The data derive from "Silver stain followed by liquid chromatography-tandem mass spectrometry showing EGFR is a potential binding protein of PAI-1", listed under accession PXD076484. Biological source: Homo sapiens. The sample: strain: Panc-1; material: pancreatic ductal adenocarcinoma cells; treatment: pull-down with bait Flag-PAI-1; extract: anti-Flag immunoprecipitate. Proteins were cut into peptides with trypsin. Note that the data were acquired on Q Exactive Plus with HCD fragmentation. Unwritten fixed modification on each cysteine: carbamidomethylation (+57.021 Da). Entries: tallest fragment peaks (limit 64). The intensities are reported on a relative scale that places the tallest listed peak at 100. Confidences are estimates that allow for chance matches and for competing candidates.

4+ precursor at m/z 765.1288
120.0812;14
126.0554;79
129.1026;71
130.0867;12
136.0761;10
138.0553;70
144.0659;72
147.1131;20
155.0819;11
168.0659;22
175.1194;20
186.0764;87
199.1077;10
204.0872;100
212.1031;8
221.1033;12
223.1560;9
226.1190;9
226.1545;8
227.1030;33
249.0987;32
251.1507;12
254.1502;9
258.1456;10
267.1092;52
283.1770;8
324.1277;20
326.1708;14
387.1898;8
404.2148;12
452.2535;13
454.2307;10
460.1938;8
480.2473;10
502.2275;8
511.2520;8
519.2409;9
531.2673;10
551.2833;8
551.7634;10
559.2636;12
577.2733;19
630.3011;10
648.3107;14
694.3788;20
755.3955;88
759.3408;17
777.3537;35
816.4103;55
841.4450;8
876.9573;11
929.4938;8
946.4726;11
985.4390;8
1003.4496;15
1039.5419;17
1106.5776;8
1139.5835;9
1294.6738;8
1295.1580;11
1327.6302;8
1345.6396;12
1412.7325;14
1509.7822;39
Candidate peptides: no peptide assigned